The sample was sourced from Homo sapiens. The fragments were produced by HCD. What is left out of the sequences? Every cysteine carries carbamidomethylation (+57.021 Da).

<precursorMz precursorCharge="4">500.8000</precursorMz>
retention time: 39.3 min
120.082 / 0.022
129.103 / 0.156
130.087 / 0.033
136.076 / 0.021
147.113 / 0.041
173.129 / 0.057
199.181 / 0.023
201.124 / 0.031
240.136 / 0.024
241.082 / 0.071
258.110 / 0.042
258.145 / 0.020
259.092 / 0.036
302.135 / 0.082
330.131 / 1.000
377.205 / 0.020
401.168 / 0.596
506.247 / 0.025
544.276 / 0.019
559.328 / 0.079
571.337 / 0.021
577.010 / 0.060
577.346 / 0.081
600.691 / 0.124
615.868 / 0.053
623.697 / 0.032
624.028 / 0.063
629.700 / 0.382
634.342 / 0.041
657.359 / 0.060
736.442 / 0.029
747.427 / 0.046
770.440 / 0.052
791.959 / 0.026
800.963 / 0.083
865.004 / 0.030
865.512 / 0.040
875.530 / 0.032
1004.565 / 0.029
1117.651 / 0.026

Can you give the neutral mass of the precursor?
First m/z − 1.00728, then × 4: 1999.171 Da.

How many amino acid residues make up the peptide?
17 residues long.

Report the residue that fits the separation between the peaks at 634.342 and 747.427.
Between the peaks lies a gap of 113.085, matching leucine or isoleucine (L/I), for which the residue mass is 113.084.

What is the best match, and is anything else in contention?
ISAKEQIILEKLKETEK
Confidence: 99%

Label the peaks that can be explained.
ion	m/z
y16+++	629.700
y1-H2O	129.103
y15+++	600.691
y13++	800.963
y14+++ 13C	577.346
y9++	559.328
b6	657.359
y14+++	577.010
a2	173.129
y10++	615.868
b7	770.440
y6	747.427
y1	147.113
y5	634.342
b8-H2O	865.512
y1-NH3	130.087
y7	875.530
b2	201.124
y14++	865.004
y8	1004.565
y12++	736.442
y13-H2O++	791.959
y9	1117.651
y4	506.247
y3	377.205
y2-H2O	258.145

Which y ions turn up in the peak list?
y1, y3, y4, y5, y6, y7, y8, y9, y10, y12, y13, y14, y15 and y16.

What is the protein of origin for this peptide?
PALM2-AKAP2 fusion protein (PALM2AKAP2, Q9Y2D5), residues 101 to 117.

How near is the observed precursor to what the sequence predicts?
Expected m/z 500.7964; deviation +7.2 ppm.

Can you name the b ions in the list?
b2, b6 and b7.